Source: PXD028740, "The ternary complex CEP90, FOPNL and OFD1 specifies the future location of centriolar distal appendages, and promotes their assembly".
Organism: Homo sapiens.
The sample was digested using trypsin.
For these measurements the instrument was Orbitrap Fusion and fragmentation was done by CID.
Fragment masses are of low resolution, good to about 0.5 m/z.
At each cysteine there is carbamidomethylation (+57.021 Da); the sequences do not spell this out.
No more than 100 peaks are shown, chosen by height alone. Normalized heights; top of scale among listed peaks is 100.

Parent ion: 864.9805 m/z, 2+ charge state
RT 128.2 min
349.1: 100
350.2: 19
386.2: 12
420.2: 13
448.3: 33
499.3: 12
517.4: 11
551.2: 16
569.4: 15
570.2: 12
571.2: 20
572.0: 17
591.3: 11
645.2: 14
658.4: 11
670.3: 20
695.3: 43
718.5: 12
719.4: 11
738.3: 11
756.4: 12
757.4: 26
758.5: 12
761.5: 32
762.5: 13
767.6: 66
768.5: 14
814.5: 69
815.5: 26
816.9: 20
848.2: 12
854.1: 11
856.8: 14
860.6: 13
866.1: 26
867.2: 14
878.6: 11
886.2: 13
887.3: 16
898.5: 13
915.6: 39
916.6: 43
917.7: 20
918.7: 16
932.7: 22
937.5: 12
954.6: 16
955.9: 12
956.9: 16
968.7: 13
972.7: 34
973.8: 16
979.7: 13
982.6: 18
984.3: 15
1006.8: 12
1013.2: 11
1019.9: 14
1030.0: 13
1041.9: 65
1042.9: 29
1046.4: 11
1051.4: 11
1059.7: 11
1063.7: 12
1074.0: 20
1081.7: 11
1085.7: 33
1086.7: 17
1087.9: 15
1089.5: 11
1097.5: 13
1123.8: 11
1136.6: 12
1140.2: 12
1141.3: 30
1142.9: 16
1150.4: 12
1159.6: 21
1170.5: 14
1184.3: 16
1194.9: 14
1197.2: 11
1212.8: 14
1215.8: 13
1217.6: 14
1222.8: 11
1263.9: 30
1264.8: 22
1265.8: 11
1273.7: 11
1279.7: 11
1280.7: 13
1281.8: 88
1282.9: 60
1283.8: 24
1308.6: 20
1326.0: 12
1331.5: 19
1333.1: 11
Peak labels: 349.1 [b3+], 1281.8 [y13+], 814.5 [y8+], 1282.9 [y13+ isotope], 915.6 [y9+], 972.7 [y10+], 1085.7 [y11+], 448.3 [b4+], 815.5 [y8+ isotope], 757.4 [b7+], 350.2 [b3+ isotope], 1086.7 [y11+ isotope], 973.8 [y10+ isotope], 954.6 [y10-H2O+], 1212.8 [b12+], 898.5 [b9-NH3+ or y9-NH3+], 499.3 [y5-H2O+], 758.5 [b7+ isotope], 386.2 [y4-H2O+], 517.4 [y5+ or a5+], 1081.7 [b11-H2O+]
Suggested sequence: GYQVPVLGTPSLLGQSL (very strong, 99%)
Modified residues: none; Theoretical neutral mass: 1727.9458 Da; Organism: Homo sapiens; Order not fixed by the main ion series: G1-Q3, P5-V6, P10-L12, L13-L17